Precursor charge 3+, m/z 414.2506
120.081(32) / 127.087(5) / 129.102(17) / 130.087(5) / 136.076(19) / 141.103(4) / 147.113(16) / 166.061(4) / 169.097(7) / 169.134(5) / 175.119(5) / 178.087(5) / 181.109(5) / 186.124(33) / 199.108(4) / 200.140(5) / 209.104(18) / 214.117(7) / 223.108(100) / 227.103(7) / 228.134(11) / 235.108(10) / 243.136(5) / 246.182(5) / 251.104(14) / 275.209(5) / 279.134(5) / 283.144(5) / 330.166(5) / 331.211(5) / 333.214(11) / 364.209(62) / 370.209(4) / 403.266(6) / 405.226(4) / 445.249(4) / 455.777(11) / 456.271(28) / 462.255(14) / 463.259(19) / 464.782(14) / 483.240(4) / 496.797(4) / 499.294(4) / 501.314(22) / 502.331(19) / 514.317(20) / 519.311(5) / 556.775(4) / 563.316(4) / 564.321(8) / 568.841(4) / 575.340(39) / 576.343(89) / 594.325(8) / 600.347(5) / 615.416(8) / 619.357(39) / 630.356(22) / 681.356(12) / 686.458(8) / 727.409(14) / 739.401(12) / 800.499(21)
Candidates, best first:
* NVVQNALVQKK: 99%
Chemical formula: C54H97N17O16 | Precursor mass error: +0.0 ppm | Intensity explained: 24% | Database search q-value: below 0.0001 | Precursor neutral mass: 1239.730 Da | Order not fixed by the main ion series: N1-V2
Fragment matches: a2 186.124, y8-17^2 456.271, y7 800.499, y9^2 514.317, y4 502.331, y1-18 129.102, y1 147.113, y8^2 464.782, b7 739.401, y6 686.458, y5 615.416, b2 214.117, y3 403.266, y1-17 130.087, y2 275.209

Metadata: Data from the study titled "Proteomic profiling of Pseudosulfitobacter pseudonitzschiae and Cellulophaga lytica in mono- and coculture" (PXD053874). The study covers Cellulophaga lytica and Pseudosulfitobacter pseudonitzschiae. The sample: material: cells from agar colonies; medium: RMAR agar (1.2% agar). Proteolysis was carried out with trypsin. Instrument and fragmentation method: Orbitrap Exploris 480, HCD.